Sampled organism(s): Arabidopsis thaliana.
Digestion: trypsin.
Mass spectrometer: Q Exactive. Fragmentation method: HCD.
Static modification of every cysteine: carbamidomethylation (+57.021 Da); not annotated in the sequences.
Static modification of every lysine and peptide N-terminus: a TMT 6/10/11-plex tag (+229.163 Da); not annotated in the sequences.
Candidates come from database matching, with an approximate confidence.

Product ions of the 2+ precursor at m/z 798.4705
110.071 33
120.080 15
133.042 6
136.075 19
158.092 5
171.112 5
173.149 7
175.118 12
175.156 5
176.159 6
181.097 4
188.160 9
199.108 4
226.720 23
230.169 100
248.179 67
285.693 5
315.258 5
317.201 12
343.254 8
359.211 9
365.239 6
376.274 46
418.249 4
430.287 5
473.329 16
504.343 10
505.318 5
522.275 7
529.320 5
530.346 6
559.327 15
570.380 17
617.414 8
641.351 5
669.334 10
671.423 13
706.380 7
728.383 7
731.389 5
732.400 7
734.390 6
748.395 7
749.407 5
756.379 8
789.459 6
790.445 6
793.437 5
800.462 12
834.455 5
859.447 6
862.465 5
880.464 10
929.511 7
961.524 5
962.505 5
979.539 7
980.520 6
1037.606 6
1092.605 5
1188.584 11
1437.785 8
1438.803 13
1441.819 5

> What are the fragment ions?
{"376.274": "y1 +K", "504.343": "y2 +Q", "617.414": "y3 +I", "1037.606": "y7", "317.201": "b1 +S", "430.287": "b2 +L", "559.327": "b3 +E", "706.380": "b4 +F", "793.437": "b5 +S", "880.464": "b6 +S", "979.539": "b7 +V", "1092.605": "b8 +I", "862.465": "b6-18", "961.524": "b7-18", "789.459": "prec-18^2", "120.080": "imm F", "230.169": "cleaved tag"}

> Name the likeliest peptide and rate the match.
{"SLEFSSVIQK": "99%"}

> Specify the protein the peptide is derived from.
AP-1 complex subunit gamma-2 (At1g60070, Q9ZUI6), residues 569 to 578; it is shared, with other genes numbering 4.